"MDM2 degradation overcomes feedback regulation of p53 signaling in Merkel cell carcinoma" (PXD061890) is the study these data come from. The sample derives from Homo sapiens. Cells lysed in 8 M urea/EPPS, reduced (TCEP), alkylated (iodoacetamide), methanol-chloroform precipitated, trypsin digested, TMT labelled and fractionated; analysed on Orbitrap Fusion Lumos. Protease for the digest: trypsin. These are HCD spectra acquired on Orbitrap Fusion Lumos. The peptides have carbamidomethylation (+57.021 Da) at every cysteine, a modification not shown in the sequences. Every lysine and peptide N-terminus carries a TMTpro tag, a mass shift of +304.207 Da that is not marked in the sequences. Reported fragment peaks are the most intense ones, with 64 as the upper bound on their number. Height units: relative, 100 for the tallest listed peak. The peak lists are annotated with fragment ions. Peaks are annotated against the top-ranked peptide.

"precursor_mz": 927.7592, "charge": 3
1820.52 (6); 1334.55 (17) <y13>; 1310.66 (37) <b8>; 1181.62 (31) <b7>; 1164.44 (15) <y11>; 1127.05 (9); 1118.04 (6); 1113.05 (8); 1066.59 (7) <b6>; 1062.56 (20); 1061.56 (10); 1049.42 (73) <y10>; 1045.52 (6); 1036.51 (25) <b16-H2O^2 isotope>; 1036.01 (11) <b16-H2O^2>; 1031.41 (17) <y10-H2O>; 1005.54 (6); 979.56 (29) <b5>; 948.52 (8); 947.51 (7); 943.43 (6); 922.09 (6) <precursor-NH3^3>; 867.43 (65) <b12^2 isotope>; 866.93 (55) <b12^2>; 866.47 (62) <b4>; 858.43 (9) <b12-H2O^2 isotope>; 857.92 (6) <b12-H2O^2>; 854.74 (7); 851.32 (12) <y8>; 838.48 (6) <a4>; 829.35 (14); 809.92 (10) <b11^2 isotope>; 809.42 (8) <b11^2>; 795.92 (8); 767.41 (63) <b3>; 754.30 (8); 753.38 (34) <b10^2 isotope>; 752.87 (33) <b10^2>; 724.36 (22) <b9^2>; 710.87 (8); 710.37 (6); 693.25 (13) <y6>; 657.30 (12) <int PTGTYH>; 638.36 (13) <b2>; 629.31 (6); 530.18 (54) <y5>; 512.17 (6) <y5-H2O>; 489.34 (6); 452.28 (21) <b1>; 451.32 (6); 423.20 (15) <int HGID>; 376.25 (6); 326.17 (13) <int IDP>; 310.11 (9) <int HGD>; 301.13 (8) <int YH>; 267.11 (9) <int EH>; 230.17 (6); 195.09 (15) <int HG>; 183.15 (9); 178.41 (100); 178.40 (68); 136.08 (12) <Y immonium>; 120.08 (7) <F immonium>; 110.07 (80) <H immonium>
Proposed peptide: FWEVISDEHGIDPTGTYHGDSD (almost certain)
Theoretical neutral mass: 2780.2527 Da; Intensity explained: 73%; Bond coverage: 15 of 21; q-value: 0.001; Measured neutral mass: 2780.256 Da; Peptide ends: one end was not made by the enzyme